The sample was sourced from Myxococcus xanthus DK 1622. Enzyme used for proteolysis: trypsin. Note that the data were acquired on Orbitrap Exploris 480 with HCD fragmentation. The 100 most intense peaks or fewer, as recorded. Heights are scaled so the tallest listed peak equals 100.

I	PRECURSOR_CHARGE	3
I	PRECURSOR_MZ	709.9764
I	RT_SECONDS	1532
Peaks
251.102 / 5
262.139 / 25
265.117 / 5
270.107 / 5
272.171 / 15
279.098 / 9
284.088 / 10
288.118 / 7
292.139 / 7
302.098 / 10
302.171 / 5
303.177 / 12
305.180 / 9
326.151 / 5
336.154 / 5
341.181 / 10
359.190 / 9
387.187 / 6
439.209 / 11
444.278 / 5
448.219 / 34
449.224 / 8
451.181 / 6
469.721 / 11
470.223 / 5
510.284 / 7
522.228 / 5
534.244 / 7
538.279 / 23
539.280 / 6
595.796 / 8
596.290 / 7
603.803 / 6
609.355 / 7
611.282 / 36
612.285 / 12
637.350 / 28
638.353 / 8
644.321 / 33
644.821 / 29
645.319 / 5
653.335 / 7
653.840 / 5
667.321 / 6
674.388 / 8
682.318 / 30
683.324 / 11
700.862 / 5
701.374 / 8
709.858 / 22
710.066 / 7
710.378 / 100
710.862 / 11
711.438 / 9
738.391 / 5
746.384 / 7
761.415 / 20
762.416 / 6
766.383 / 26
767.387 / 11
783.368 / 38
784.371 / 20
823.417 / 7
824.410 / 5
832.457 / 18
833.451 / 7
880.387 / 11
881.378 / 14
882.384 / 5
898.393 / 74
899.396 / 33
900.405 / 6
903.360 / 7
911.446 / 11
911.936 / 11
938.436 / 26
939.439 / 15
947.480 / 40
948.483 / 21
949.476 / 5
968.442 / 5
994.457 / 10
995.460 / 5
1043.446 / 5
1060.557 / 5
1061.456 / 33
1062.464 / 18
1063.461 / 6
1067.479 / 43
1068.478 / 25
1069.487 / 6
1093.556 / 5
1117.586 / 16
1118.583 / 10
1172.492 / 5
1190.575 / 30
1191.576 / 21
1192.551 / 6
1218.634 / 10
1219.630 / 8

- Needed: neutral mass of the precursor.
  Evaluating 3 × (m/z − 1.00728) gives 2126.907 Da.

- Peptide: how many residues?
  Residue count: 18.

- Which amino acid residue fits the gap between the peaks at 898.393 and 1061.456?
  The residue matching the gap of 163.063 is tyrosine (Y), residue mass 163.063.

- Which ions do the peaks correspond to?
  898.393 -> y7, 1067.479 -> b10, 783.368 -> y6, 611.282 -> y4, 448.219 -> y3, 899.396 -> y7 isotope, 1061.456 -> y8, 682.318 -> y5, 637.350 -> b6, 938.436 -> b9, 766.383 -> b7, 262.139 -> y2, 1068.478 -> b10 isotope, 538.279 -> b5, 784.371 -> y6 isotope, 1062.464 -> y8 isotope, 939.439 -> b9 isotope, 881.378 -> y7-NH3, 612.285 -> y4 isotope, 439.209 -> b4, 880.387 -> y7-H2O, 767.387 -> b7 isotope, 469.721 -> b9++, 683.324 -> y5 isotope, 302.098 -> EGD internal, 284.088 -> EGD-H2O internal, 279.098 -> YD internal, 638.353 -> b6 isotope, 449.224 -> y3 isotope, 292.139 -> b3, 288.118 -> DTA internal, 510.284 -> a5, 609.355 -> a6, 823.417 -> b8, 534.244 -> b10++, 1063.461 -> y8 2nd isotope, 900.405 -> y7 2nd isotope, 539.280 -> b5 isotope, 1069.487 -> b10 2nd isotope, 451.181 -> YDTA internal, 270.107 -> DTA-H2O internal, 470.223 -> b9++ isotope, 882.384 -> y7-NH3 isotope, 738.391 -> a7, 1043.446 -> y8-H2O, 522.228 -> y8-H2O++, 1172.492 -> y9-H2O, 251.102 -> YD-CO internal, 336.154 -> TAY internal

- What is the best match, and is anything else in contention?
  GPHFVVEGDEYDTAYWDK, 90%